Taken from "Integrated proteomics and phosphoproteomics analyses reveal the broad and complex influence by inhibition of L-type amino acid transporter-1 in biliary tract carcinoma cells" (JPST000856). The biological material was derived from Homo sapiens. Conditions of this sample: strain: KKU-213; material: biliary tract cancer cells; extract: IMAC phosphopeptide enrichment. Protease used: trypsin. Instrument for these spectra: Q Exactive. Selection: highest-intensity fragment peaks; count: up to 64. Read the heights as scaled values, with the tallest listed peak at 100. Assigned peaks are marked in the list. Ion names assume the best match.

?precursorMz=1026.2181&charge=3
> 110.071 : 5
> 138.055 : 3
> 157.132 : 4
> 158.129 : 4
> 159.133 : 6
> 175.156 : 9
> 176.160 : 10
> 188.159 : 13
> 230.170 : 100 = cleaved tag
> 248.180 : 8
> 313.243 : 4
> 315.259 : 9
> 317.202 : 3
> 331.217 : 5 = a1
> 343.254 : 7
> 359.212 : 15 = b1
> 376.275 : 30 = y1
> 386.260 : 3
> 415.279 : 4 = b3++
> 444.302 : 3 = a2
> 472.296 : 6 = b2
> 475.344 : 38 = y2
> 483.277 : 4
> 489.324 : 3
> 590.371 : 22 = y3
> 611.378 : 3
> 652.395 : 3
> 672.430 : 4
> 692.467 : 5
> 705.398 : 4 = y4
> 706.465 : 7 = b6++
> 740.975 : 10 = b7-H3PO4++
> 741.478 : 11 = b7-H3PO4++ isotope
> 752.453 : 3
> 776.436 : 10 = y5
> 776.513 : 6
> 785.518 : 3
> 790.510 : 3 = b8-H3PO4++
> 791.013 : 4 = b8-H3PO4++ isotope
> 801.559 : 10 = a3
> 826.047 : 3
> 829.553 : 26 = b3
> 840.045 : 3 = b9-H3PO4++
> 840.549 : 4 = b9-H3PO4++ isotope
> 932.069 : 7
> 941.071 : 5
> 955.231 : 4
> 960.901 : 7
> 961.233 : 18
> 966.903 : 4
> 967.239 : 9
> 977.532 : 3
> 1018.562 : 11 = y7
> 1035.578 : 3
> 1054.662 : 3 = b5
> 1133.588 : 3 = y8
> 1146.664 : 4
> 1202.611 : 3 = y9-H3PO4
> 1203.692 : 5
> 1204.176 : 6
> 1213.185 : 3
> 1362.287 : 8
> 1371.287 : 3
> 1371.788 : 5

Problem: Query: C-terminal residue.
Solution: Lysine, symbol K.

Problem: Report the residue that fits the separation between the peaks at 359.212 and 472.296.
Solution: That is a gap of 113.084, so it matches leucine or isoleucine (L/I) (residue mass 113.084).

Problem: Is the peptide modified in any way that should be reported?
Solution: Yes. Modification list: a TMT 6/10/11-plex tag on the N-terminus, a TMT 6/10/11-plex tag on K3, a TMT 6/10/11-plex tag on K6, phosphorylation on S7, phosphorylation on S10 and a TMT 6/10/11-plex tag on K18.

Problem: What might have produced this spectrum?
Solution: [+229.1629]-ELK[+229.1629]PQK[+229.1629]S[+79.9663]VVS[+79.9663]DLEADDVK[+229.1629], 99%

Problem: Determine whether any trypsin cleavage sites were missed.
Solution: Count: 1. Location: after K6.